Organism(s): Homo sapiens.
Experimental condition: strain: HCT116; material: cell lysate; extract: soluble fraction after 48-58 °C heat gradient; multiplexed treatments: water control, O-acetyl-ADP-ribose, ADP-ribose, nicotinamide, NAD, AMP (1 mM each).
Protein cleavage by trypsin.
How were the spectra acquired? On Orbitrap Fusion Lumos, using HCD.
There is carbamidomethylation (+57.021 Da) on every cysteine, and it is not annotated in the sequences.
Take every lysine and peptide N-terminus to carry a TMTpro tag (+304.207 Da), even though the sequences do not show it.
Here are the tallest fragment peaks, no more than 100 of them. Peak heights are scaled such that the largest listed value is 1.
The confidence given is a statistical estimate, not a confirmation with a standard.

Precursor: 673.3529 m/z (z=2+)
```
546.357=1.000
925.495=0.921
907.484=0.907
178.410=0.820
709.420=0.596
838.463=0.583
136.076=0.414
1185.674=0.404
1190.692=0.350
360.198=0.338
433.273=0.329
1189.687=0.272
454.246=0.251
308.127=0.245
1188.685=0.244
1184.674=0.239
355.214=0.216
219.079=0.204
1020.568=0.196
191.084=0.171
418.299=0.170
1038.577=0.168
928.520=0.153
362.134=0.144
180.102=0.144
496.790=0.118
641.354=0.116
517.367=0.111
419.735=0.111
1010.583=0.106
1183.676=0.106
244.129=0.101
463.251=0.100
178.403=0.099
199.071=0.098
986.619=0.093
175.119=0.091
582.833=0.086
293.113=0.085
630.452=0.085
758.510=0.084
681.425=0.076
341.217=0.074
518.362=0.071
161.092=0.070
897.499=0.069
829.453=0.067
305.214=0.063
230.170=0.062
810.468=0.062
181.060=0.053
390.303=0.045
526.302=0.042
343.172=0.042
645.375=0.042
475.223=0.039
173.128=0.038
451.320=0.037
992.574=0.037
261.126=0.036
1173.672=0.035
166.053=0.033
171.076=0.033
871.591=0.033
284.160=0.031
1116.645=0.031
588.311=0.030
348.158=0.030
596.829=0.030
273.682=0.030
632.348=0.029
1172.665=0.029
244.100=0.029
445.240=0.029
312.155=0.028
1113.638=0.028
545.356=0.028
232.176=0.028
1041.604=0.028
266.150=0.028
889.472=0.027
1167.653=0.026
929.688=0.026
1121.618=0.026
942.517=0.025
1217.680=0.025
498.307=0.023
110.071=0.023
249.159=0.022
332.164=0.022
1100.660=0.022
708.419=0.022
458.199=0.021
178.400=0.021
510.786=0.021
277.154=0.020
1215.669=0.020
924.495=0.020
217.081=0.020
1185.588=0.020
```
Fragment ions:
161.092: y2
308.127: y3
433.273: b1
546.357: b2
709.420: b3
838.463: b4
925.495: b5
1038.577: b6
244.129: y3-CH4SO
907.484: b5-H2O
1020.568: b6-H2O
1121.618: b7-CH4SO
518.362: a2
681.425: a3
810.468: a4
897.499: a5
1010.583: a6
641.354: precursor-CH4SO++
191.084: internal M(ox)A-CO
199.071: internal ES-H2O
217.081: internal ES
219.079: internal M(ox)A
249.159: internal LY-CO
261.126: internal LM(ox)
277.154: internal LY
293.113: internal YE
332.164: internal LM(ox)A
348.158: internal SLM(ox)
136.076: imm. Y
305.214: whole tag
Plausible peptides: {"QLYESLM(ox)AA": "99%"}
PTMs: oxidation on M7; Chemical formula: C53[13C]7H97N11[15N]2O19S; Bond coverage: 7 of 8; Protein: Protein MIX23 (MIX23, Q4VC31); Position in protein: 55-63; Precursor neutral mass: 1344.691 Da